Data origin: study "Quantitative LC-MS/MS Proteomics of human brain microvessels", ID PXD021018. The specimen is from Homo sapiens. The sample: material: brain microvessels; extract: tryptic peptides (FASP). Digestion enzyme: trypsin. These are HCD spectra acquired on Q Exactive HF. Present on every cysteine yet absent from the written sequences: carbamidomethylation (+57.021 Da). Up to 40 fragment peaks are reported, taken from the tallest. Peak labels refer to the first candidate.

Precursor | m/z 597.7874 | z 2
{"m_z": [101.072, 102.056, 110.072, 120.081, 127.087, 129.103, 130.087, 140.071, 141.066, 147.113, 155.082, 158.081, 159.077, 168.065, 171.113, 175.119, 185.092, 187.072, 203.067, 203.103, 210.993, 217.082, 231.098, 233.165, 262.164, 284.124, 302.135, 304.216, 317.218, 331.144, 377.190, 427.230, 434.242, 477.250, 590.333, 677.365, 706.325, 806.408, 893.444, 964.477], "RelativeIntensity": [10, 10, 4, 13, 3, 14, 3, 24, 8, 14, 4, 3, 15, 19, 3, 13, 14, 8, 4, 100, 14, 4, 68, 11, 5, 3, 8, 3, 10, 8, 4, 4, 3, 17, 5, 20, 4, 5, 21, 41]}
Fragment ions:
147.113 → y1 +K
317.218 → y3 +GL
477.250 → y4 +C
590.333 → y5 +L
677.365 → y6 +S
806.408 → y7 +E
893.444 → y8 +S
964.477 → y9 +A
231.098 → b2 +TE
302.135 → b3 +A
129.103 → y1-H2O
130.087 → y1-NH3
284.124 → b3-H2O
203.103 → a2
141.066 → AS-H2O internal
159.077 → AS internal
171.113 → GL internal
217.082 → SE internal
331.144 → LCG internal
102.056 → immonium E
Sequence: TEASESLCGLK
Reliability: 99%
Close rivals: none found
PTMs: only the fixed ones
Matched intensity: 69%
Bond coverage: 8 of 10
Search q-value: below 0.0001
Protein: Metalloproteinase inhibitor 3 (TIMP3, P35625)
Organism: Homo sapiens
Neutral mass: 1193.560 Da
Specificity: one end was not made by the enzyme
Residues the ladder does not order: T1-E2, G9-L10